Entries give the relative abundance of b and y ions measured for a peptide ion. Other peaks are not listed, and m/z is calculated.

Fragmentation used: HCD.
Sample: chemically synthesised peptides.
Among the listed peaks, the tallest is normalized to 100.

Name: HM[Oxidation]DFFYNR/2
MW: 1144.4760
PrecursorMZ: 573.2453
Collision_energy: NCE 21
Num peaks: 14
175.12 14 y1+
285.10 91 b2+
289.16 6 y2+
400.13 27 b3+
452.23 12 y3+
504.72 41 y7++
547.20 13 b4+
599.29 16 y4+
694.27 11 b5+
746.36 35 y5+
857.33 5 b6+
861.39 100 y6+
971.37 8 b7+
1008.42 94 y7+

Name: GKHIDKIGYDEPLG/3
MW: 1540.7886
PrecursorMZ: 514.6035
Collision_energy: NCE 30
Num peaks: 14
186.12 4 b2+
189.12 3 y2+
286.18 4 y3+
323.18 3 b3+
436.27 6 b4+
506.78 4 b9++
551.29 4 b5+
564.30 27 b10++
628.82 100 b11++
677.34 43 b12++
733.89 2 b13++
792.47 2 b7+
1012.56 1 b9+
1127.58 1 b10+

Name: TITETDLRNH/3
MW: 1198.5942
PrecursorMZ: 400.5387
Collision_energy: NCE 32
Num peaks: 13
156.08 89 y1+
215.14 20 b2+
270.12 12 y2+
270.16 35 y4++
327.67 4 y5++
378.19 23 y6++
426.22 16 y3+
442.71 12 y7++
493.24 14 y8++
539.30 100 y4+
654.33 41 y5+
755.38 98 y6+
884.42 19 y7+

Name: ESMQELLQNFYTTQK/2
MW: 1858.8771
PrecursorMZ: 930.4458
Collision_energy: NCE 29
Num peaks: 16
147.11 6 y1+
217.08 7 b2+
275.17 7 y2+
376.22 28 y3+
476.18 17 b4+
477.27 46 y4+
605.22 20 b5+
640.33 36 y5+
718.31 19 b6+
787.40 25 y6+
831.39 5 b7+
901.44 67 y7+
1029.50 81 y8+
1142.58 100 y9+
1255.67 56 y10+
1384.71 38 y11+

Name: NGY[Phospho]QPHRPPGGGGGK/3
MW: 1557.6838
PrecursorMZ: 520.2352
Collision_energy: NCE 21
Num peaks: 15
172.07 18 b2+
313.67 7 y8++
391.72 30 y9++
415.10 24 b3+
460.25 6 y10++
467.19 27 b7++
508.77 100 y11++
543.16 21 b4+
572.80 36 y12++
626.33 22 y8+
694.32 67 y13++
706.80 6 b14++
722.83 86 y14++
777.27 6 b6+
933.37 7 b7+

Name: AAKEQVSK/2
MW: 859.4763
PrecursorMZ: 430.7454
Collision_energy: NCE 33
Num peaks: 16
143.08 23 b2+
147.11 53 y1+
234.14 65 y2+
264.64 4 b5++
271.18 5 b3+
333.21 21 y3+
359.71 60 y6++
395.23 53 y7++
400.22 16 b4+
461.27 21 y4+
528.28 21 b5+
590.31 100 y5+
627.35 10 b6+
714.38 3 b7+
718.41 71 y6+
789.45 24 y7+

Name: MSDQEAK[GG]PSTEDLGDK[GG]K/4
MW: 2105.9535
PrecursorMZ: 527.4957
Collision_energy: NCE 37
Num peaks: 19
147.11 17 y1+
219.08 16 b2+
252.64 3 y3++
334.11 11 b3+
389.25 84 y2+
462.17 13 b4+
504.28 45 y3+
510.25 5 y8++
561.30 100 y4+
591.21 16 b5+
602.30 19 y10++
662.24 13 b6+
674.38 30 y5+
789.41 23 y6+
904.38 6 b7+
918.45 10 y7+
1019.50 7 y8+
1106.53 16 y9+
1203.59 12 y10+

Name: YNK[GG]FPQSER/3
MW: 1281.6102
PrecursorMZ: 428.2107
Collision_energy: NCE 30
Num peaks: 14
175.12 16 y1+
260.63 3 b3++
278.11 14 b2+
304.16 5 y2+
308.66 36 y5++
382.19 2 y6++
382.69 1 b5++
391.19 54 y3+
519.25 36 y4+
520.25 26 b3+
616.30 100 y5+
667.32 12 b4+
763.37 17 y6+
764.37 7 b5+